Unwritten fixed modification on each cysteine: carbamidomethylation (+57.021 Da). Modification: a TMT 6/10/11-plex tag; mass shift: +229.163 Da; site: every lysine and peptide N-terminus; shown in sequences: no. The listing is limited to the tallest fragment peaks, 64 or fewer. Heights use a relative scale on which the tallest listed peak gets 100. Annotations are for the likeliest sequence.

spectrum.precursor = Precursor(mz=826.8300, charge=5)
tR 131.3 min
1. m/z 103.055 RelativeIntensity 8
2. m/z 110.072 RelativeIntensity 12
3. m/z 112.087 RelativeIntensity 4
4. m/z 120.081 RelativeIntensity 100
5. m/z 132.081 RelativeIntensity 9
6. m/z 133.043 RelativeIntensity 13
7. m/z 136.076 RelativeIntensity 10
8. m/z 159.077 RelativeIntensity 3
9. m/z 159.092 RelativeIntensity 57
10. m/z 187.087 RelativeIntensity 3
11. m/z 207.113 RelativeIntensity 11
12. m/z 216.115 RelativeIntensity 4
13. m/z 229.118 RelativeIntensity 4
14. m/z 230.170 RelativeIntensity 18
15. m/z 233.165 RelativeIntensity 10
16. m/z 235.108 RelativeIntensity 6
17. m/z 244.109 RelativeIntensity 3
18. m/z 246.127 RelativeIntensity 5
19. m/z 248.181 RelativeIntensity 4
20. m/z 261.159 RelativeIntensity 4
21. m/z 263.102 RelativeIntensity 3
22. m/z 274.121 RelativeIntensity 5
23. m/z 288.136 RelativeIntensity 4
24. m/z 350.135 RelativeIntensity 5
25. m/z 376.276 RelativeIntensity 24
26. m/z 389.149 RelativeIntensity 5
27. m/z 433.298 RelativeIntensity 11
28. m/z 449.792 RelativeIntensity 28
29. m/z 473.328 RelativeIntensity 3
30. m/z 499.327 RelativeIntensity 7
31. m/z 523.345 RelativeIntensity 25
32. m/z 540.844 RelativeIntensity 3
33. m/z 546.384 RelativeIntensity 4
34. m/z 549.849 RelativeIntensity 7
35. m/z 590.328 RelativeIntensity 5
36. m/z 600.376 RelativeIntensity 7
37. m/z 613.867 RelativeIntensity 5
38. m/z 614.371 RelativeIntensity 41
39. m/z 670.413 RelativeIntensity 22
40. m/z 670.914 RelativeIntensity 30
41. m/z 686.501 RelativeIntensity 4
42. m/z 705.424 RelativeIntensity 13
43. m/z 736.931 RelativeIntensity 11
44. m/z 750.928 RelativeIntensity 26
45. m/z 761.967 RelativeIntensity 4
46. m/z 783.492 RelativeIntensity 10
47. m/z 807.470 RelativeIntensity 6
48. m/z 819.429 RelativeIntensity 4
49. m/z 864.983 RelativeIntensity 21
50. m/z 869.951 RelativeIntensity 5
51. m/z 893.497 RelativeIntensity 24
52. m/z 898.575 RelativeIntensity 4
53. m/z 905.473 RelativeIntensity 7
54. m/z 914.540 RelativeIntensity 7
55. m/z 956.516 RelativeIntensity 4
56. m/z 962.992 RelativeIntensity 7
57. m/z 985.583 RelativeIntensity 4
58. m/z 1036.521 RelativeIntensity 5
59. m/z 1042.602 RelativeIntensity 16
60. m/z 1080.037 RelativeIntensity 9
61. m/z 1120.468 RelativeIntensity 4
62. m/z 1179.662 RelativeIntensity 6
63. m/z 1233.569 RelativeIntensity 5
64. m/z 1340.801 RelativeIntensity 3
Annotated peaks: imm H 110.072 | imm F 120.081 | imm C(cam) 133.043 | imm W 159.092 | int SF-CO 207.113 | int GW-CO 216.115 | int LD 229.118 | whole tag 230.170 | int LF-CO 233.165 | int SF 235.108 | int GW 244.109 | int LC-CO 246.127 | int LF 261.159 | int FD 263.102 | int LC 274.121 | int SFD 350.135 | y1 376.276 | int CLD 389.149 | b4(2+) 449.792 | b5(2+) 499.327 | y2 523.345 | b6-H2O(2+) 540.844 | b6(2+) 549.849 | y8(2+) 590.328 | b7(2+) 614.371 | y3 670.413 | b8(2+) 670.914 | b2 686.501 | b9(2+) 750.928 | y4 783.492 | b10(2+) 807.470 | y12(2+) 819.429 | b11(2+) 864.983 | y13(2+) 869.951 | b12(2+) 893.497 | b4 898.575 | y14(2+) 905.473 | y5 914.540 | y15(2+) 962.992 | y6 985.583 | y16(2+) 1036.521 | y7 1042.602 | y17(2+) 1080.037 | y8 1179.662
Putative peptide: VKPDVTELCLDGWSFDATTLDEHGAMLFFK (confidence 0.99)
Modifications: only the fixed ones | Formula: C180[13C]12H292N39[15N]3O54S2 | Calculated monoisotopic mass: 4129.1149 Da | Precursor mass error: -0.3 ppm | Intensity explained: 84% | Precursor neutral mass: 4129.114 Da | Order not shown by the fragments: V1-K2, P3-D4, T19-E22

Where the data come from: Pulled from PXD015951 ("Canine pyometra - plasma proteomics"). Taxonomy: Canis lupus familiaris. Recorded for this sample: material: blood plasma. The protease here was trypsin. Instrument | Q Exactive Plus.